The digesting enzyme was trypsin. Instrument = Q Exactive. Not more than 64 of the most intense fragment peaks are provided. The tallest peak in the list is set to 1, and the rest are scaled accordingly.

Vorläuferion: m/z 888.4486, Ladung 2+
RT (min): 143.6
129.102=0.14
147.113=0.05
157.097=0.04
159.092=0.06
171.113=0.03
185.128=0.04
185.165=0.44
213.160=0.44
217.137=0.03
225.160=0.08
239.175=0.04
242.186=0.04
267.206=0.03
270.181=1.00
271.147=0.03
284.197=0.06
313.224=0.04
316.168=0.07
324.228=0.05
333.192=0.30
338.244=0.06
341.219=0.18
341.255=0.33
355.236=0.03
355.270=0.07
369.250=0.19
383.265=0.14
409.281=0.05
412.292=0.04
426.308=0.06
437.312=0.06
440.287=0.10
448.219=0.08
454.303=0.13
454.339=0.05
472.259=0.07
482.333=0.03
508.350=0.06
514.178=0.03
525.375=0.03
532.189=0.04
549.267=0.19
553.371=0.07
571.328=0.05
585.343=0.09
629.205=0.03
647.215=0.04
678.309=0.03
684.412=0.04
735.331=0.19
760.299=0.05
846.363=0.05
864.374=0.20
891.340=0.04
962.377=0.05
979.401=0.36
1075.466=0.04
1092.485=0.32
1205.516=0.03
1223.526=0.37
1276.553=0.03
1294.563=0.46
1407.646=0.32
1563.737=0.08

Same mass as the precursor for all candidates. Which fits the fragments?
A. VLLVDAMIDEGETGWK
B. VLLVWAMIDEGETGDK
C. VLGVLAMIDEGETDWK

Final answer: C, VLGVLAMIDEGETDWK.

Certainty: 0.99
Explained peaks: 129.102: y1-H2O | 147.113: y1 | 157.097: GV internal | 159.092: imm. W | 171.113: LG internal | 185.128: LA internal | 185.165: a2 | 213.160: b2 | 242.186: a3 | 270.181: b3 | 284.197: VLA internal | 316.168: y2-NH3 | 333.192: y2 | 341.219: GVLA internal | 341.255: a4 | 369.250: b4 | 383.265: LGVL internal | 448.219: y3 | 454.339: a5 | 482.333: b5 | 525.375: a6 | 549.267: y4 | 553.371: b6 | 678.309: y5 | 684.412: b7 | 735.331: y6 | 846.363: y7-H2O | 864.374: y7 | 962.377: y8-NH3 | 979.401: y8 | 1075.466: y9-NH3 | 1092.485: y9 | 1205.516: y10-H2O | 1223.526: y10 | 1276.553: y11-H2O | 1294.563: y11 | 1407.646: y12 | 1563.737: y14